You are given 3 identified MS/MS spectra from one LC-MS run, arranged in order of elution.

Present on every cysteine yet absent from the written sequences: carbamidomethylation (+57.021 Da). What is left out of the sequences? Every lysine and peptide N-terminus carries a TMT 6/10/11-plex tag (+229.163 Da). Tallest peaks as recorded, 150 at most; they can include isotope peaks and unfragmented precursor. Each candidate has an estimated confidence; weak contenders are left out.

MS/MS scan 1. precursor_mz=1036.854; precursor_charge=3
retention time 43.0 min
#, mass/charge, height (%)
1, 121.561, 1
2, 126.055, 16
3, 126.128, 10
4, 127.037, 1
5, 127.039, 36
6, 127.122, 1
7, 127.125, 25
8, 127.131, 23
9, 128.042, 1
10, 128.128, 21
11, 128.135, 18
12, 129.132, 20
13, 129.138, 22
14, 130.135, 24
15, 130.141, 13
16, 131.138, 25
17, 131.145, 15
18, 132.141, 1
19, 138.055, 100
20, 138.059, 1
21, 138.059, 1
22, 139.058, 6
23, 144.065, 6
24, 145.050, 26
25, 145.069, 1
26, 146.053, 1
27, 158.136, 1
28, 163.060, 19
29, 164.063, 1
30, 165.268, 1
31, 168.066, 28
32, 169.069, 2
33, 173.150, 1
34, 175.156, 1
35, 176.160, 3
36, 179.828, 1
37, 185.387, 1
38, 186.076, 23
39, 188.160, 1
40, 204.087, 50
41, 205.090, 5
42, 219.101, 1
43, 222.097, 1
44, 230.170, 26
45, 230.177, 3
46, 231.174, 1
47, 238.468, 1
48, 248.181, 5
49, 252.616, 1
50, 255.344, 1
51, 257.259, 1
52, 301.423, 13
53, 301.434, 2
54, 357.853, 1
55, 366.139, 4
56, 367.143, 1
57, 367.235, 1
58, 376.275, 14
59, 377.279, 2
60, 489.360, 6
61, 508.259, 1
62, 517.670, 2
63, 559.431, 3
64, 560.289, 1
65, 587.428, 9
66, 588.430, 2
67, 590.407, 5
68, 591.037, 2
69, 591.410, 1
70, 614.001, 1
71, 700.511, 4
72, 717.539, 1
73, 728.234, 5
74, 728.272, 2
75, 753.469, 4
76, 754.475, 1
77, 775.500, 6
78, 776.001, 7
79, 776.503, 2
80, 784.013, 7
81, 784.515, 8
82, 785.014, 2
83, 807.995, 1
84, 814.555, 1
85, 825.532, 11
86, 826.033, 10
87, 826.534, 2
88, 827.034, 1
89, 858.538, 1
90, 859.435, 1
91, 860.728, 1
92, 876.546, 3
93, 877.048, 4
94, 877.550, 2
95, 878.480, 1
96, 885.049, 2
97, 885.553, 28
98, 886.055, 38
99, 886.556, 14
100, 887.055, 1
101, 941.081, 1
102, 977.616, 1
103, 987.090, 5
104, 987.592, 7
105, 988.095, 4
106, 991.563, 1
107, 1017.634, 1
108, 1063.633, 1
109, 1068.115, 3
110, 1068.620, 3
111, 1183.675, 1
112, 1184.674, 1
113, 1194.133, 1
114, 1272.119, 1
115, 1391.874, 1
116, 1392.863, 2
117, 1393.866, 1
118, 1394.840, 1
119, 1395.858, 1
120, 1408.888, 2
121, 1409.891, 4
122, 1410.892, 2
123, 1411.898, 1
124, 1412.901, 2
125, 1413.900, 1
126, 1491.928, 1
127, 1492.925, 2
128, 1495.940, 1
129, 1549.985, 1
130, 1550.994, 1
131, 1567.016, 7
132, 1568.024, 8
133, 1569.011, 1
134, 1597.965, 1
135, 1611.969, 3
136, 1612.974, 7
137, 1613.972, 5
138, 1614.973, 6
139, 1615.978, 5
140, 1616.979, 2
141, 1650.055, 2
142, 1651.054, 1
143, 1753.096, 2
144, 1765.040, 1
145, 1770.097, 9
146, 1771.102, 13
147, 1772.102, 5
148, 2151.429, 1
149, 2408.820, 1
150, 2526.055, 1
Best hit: KLN(HexNAc2Hex7)YTLK selected as M+1
Conf.: 90%
Bonds covered: 6 of 6; From protein: Aminopeptidase N (Anpep, P97449); Order not fixed by the main ion series: none
Annotated peaks:
* 126.128 = tag reporter
* 127.122 = tag reporter
* 127.125 = tag reporter
* 127.131 = tag reporter
* 128.128 = tag reporter
* 128.135 = tag reporter
* 129.132 = tag reporter
* 129.138 = tag reporter
* 130.135 = tag reporter
* 130.141 = tag reporter
* 131.138 = tag reporter
* 131.145 = tag reporter
* 132.141 = tag reporter isotope
* 138.055 = oxonium HexNAc fragment
* 139.058 = oxonium HexNAc fragment isotope
* 144.065 = oxonium HexNAc fragment
* 145.069 = oxonium HexNAc fragment isotope
* 168.066 = oxonium HexNAc-2H2O
* 169.069 = oxonium HexNAc-2H2O isotope
* 186.076 = oxonium HexNAc-H2O
* 204.087 = oxonium HexNAc
* 205.090 = oxonium HexNAc isotope
* 230.170 = tag ion
* 231.174 = tag ion isotope
* 366.139 = oxonium HexHexNAc
* 367.143 = oxonium HexHexNAc isotope
* 376.275 = y1
* 377.279 = y1 isotope
* 489.360 = y2
* 559.431 = a1
* 587.428 = b1
* 588.430 = b1 isotope
* 590.407 = y3
* 591.410 = y3 isotope
* 700.511 = b2
* 753.469 = y4
* 754.475 = y4 isotope
* 784.013 = Y0^2
* 784.515 = Y0^2 isotope
* 785.014 = Y0^2 2nd isotope
* 814.555 = b3
* 885.553 = Y1^2
* 886.055 = Y1^2 isotope
* 886.556 = Y1^2 2nd isotope
* 887.055 = Y1^2 3rd isotope
* 977.616 = b4
* 987.090 = Y2^2
* 987.592 = Y2^2 isotope
* 988.095 = Y2^2 2nd isotope
* 1068.115 = Y3^2
* 1068.620 = Y3^2 isotope
* 1567.016 = Y0
* 1568.024 = Y0 isotope
* 1770.097 = Y1
* 1771.102 = Y1 isotope
* 1772.102 = Y1 2nd isotope

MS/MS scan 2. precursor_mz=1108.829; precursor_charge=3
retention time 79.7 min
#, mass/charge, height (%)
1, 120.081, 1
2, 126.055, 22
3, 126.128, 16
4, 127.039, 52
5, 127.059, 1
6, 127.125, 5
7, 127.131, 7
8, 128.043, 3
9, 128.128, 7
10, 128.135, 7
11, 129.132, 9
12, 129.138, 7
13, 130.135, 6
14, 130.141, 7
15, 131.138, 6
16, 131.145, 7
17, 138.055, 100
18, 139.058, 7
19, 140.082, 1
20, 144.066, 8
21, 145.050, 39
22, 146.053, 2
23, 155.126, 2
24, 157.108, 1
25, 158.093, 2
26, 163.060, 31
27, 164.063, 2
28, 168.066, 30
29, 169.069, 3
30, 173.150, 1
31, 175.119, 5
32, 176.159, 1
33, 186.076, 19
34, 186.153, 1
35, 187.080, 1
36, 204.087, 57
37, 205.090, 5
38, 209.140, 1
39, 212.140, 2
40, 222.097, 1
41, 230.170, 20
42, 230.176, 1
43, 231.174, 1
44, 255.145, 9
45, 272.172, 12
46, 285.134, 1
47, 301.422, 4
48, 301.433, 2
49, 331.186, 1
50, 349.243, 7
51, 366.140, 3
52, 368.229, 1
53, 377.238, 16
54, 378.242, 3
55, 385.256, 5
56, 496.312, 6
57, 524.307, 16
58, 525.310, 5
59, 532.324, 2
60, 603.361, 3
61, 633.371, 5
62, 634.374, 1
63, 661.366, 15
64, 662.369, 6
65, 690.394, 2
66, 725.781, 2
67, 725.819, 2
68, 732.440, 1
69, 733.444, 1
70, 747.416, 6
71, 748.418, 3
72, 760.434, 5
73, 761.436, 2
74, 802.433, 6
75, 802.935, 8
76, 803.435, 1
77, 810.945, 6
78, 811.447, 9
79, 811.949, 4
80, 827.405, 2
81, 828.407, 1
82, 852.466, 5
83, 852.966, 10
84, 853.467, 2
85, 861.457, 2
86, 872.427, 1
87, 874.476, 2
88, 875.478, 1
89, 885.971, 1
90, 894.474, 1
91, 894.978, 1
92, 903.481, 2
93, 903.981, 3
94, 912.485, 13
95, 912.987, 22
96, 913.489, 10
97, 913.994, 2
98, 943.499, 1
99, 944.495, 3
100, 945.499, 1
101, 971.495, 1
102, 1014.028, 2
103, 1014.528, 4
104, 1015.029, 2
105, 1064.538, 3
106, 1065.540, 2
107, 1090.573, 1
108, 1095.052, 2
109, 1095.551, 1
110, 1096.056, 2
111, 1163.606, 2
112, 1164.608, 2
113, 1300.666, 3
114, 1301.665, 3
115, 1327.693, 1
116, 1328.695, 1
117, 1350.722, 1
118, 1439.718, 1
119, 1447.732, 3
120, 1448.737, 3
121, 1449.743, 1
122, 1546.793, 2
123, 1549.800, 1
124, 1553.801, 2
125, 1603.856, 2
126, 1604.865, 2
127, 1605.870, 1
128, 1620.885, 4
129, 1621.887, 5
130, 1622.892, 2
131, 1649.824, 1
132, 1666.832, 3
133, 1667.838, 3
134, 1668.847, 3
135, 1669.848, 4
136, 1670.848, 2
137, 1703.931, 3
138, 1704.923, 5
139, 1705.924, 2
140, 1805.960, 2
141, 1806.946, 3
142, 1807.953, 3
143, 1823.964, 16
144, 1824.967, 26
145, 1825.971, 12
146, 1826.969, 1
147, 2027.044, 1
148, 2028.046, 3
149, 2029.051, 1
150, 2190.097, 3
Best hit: FFHVN(HexNAc2Hex8)GSAFLPR selected as M+1
Conf.: 90%
Bonds covered: 11 of 11; From protein: BTB/POZ domain-containing protein 17 (Btbd17, Q9DB72); Order not fixed by the main ion series: none
Annotated peaks:
* 126.128 = tag reporter
* 127.125 = tag reporter
* 127.131 = tag reporter
* 128.128 = tag reporter
* 128.135 = tag reporter
* 129.132 = tag reporter
* 129.138 = tag reporter
* 130.135 = tag reporter
* 130.141 = tag reporter
* 131.138 = tag reporter
* 131.145 = tag reporter
* 138.055 = oxonium HexNAc fragment
* 139.058 = oxonium HexNAc fragment isotope
* 144.066 = oxonium HexNAc fragment
* 157.108 = y1-18
* 158.093 = y1-17
* 168.066 = oxonium HexNAc-2H2O
* 169.069 = oxonium HexNAc-2H2O isotope
* 175.119 = y1
* 186.076 = oxonium HexNAc-H2O
* 187.080 = oxonium HexNAc-H2O isotope
* 204.087 = oxonium HexNAc
* 205.090 = oxonium HexNAc isotope
* 230.170 = tag ion
* 231.174 = tag ion isotope
* 255.145 = y2-17
* 272.172 = y2
* 285.134 = int(FH)
* 349.243 = a1
* 366.140 = oxonium HexHexNAc
* 377.238 = b1
* 378.242 = b1 isotope
* 385.256 = y3
* 496.312 = a2
* 524.307 = b2
* 525.310 = b2 isotope
* 532.324 = y4
* 603.361 = y5
* 633.371 = a3
* 634.374 = a3 isotope
* 661.366 = b3
* 662.369 = b3 isotope
* 690.394 = y6
* 732.440 = a4
* 733.444 = a4 isotope
* 747.416 = y7
* 748.418 = y7 isotope
* 760.434 = b4
* 761.436 = b4 isotope
* 810.945 = Y0^2
* 811.447 = Y0^2 isotope
* 811.949 = Y0^2 2nd isotope
* 861.457 = y8
* 874.476 = b5
* 875.478 = b5 isotope
* 912.485 = Y1^2
* 912.987 = Y1^2 isotope
* 913.489 = Y1^2 2nd isotope
* 913.994 = Y1^2 3rd isotope
* 1014.028 = Y2^2
* 1014.528 = Y2^2 isotope
* 1015.029 = Y2^2 2nd isotope
* 1095.052 = Y3^2
* 1095.551 = Y3^2 isotope
* 1096.056 = Y3^2 2nd isotope
* 1620.885 = Y0
* 1621.887 = Y0 isotope
* 1622.892 = Y0 2nd isotope
* 1823.964 = Y1
* 1824.967 = Y1 isotope
* 1825.971 = Y1 2nd isotope
* 1826.969 = Y1 3rd isotope

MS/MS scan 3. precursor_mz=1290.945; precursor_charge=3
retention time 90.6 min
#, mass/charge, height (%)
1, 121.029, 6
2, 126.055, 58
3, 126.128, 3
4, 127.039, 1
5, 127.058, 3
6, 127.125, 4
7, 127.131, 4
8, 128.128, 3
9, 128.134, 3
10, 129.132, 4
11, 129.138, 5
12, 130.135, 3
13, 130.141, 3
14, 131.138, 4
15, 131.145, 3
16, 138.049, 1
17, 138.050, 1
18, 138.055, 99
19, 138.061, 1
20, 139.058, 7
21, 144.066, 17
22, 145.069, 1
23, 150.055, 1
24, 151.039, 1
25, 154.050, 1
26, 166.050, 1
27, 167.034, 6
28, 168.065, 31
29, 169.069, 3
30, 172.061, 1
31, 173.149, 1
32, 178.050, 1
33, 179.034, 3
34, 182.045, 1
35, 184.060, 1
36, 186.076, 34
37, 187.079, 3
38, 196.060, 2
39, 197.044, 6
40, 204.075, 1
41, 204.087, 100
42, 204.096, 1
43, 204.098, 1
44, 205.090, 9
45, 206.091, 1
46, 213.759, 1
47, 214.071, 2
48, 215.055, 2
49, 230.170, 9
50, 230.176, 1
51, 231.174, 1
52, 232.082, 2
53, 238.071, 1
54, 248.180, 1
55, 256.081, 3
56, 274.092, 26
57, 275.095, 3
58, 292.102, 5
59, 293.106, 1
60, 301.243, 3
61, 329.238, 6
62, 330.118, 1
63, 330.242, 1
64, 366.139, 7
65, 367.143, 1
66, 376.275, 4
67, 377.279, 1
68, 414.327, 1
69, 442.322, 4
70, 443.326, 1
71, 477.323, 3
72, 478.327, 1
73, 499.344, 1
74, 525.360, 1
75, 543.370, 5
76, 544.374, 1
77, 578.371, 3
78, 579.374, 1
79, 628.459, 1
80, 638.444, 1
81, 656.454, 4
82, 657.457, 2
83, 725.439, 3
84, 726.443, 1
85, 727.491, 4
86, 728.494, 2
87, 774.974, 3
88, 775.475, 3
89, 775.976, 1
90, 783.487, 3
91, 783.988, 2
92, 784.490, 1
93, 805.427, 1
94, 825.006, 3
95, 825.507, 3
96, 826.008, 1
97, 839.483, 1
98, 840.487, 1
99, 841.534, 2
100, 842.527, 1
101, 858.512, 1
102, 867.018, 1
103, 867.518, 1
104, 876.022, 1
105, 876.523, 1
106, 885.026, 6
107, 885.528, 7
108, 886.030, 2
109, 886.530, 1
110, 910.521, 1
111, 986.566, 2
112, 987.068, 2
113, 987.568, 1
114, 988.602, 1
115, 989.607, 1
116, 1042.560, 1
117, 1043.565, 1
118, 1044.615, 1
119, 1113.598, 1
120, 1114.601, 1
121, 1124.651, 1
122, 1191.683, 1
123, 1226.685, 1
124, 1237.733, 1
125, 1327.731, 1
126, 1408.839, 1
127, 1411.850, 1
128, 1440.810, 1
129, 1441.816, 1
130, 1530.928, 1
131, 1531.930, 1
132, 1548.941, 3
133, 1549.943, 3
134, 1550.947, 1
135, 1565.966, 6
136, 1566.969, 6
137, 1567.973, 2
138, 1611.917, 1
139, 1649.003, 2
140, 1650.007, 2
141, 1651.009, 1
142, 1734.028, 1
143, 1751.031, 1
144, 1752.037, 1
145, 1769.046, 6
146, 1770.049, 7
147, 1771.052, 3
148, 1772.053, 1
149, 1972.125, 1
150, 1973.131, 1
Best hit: VLTLANFTTK with an N-glycan of about 2305 Da, composition not settled
Conf.: 90%
Annotated peaks:
* 126.128 = tag reporter
* 127.125 = tag reporter
* 127.131 = tag reporter
* 128.128 = tag reporter
* 128.134 = tag reporter
* 129.132 = tag reporter
* 129.138 = tag reporter
* 130.135 = tag reporter
* 130.141 = tag reporter
* 131.138 = tag reporter
* 131.145 = tag reporter
* 138.055 = oxonium HexNAc fragment
* 139.058 = oxonium HexNAc fragment isotope
* 144.066 = oxonium HexNAc fragment
* 145.069 = oxonium HexNAc fragment isotope
* 168.065 = oxonium HexNAc-2H2O
* 169.069 = oxonium HexNAc-2H2O isotope
* 186.076 = oxonium HexNAc-H2O
* 187.079 = oxonium HexNAc-H2O isotope
* 204.087 = oxonium HexNAc
* 205.090 = oxonium HexNAc isotope
* 206.091 = oxonium HexNAc 2nd isotope
* 230.170 = tag ion
* 231.174 = tag ion isotope
* 301.243 = a1
* 329.238 = b1
* 330.242 = b1 isotope
* 366.139 = oxonium HexHexNAc
* 367.143 = oxonium HexHexNAc isotope
* 376.275 = y1
* 377.279 = y1 isotope
* 442.322 = b2
* 443.326 = b2 isotope
* 477.323 = y2
* 478.327 = y2 isotope
* 543.370 = b3
* 544.374 = b3 isotope
* 578.371 = y3
* 579.374 = y3 isotope
* 628.459 = a4
* 656.454 = b4
* 657.457 = b4 isotope
* 725.439 = y4
* 726.443 = y4 isotope
* 727.491 = b5
* 728.494 = b5 isotope
* 783.487 = Y0^2
* 783.988 = Y0^2 isotope
* 784.490 = Y0^2 2nd isotope
* 839.483 = y5
* 840.487 = y5 isotope
* 841.534 = b6
* 885.026 = Y1^2
* 885.528 = Y1^2 isotope
* 886.030 = Y1^2 2nd isotope
* 886.530 = Y1^2 3rd isotope
* 986.566 = Y2^2
* 987.068 = Y2^2 isotope
* 987.568 = Y2^2 2nd isotope
* 988.602 = b7
* 989.607 = b7 isotope
* 1565.966 = Y0
* 1566.969 = Y0 isotope
* 1567.973 = Y0 2nd isotope
* 1769.046 = Y1
* 1770.049 = Y1 isotope
* 1771.052 = Y1 2nd isotope
* 1772.053 = Y1 3rd isotope

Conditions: The biological material was derived from Mus musculus. The sample: run type: fraction series; material: hippocampus; time: 12 months of age; extract: RIPA-insoluble fraction (8 M urea, 2% SDS); tmt mix: wild type and N40K transgenic; fraction: 29. The protease used was trypsin. The instrument in this experiment was Q Exactive HF; ions were fragmented by HCD.